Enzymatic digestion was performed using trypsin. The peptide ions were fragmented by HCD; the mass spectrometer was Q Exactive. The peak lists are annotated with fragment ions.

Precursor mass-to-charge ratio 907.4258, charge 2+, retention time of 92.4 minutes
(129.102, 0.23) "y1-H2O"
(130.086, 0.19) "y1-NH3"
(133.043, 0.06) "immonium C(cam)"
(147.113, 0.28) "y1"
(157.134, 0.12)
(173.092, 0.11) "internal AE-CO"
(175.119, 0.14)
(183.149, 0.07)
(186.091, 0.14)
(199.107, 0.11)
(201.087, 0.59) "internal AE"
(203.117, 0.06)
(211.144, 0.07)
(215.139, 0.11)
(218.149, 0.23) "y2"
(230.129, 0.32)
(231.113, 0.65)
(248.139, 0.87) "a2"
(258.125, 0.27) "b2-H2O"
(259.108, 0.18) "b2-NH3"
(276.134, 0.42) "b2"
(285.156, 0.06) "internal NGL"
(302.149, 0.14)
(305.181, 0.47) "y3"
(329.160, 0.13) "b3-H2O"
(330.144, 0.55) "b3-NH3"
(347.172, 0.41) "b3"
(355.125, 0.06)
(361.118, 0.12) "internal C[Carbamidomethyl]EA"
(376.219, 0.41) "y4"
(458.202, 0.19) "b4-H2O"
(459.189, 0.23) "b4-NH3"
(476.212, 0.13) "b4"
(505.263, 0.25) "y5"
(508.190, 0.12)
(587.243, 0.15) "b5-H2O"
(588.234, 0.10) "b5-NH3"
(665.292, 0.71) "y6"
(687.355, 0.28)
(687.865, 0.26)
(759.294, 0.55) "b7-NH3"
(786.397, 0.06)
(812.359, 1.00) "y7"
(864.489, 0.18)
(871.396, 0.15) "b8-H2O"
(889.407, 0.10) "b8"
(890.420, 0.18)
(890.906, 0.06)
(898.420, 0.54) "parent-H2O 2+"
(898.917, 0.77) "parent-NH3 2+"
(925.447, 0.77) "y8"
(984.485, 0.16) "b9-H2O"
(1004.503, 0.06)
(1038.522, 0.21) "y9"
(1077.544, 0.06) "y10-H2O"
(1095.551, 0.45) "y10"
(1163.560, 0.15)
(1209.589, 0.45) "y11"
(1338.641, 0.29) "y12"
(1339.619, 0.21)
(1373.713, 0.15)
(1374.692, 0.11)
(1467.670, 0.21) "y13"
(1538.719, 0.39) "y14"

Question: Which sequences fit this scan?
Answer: QFAEENGLLFC[Carbamidomethyl]EASAK (confidence 99%)

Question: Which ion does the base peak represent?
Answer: The signal at m/z 812.359 corresponds to y7, namely the last 7 residues (FCEASAK), charge 1+.

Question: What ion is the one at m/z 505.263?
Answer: The peak at m/z 505.263 is assigned to y5, which represents the last 5 residues (EASAK), charge 1+.